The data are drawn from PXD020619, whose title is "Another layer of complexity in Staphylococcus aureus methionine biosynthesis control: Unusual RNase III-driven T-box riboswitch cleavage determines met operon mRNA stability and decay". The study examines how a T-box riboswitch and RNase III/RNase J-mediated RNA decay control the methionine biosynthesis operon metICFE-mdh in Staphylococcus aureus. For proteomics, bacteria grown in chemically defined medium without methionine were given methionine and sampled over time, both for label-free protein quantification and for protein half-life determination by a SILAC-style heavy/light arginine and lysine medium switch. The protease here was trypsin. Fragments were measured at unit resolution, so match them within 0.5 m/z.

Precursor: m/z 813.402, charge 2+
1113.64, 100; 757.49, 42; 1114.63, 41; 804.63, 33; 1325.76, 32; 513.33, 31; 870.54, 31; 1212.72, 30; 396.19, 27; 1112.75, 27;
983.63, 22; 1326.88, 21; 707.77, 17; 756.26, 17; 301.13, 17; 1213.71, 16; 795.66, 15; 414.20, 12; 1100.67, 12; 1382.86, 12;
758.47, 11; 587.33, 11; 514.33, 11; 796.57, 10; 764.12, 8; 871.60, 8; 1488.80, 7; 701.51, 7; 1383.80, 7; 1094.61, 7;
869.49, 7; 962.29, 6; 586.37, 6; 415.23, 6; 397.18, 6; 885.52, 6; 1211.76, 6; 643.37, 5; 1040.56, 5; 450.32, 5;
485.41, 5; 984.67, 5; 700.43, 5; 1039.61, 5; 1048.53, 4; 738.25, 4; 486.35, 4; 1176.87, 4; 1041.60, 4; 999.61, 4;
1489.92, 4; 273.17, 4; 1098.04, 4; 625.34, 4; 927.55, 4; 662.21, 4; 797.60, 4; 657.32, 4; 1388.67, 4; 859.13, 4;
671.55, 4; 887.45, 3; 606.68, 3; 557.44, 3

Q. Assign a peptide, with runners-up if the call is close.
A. HYIVPEWDNVEPK [secure, 99%]

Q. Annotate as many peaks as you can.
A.
586.37: y_5
701.51: y_6
887.45: y_7
1113.64: y_9
557.44: y_9²⁺
1212.72: y_10
1325.76: y_11
1488.80: y_12
301.13: b_2
414.20: b_3
513.33: b_4
1040.56: b_8
1382.86: b_11
869.49: y_7-H2O
999.61: y_8-NH3
396.19: b_3-H2O
273.17: a_2
485.41: a_4
804.63: parent-H2O²⁺
397.18: b_3-H2O iso1
514.33: b_4 iso1
1041.60: b_8 iso1
1114.63: y_9 iso1
1213.71: y_10 iso1
1326.88: y_11 iso1
1383.80: b_11 iso1
1489.92: y_12 iso1

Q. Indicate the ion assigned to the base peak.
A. The peak at m/z 1113.64 belongs to y_9, i.e. the last 9 residues (PEWDNVEPK), charge 1+.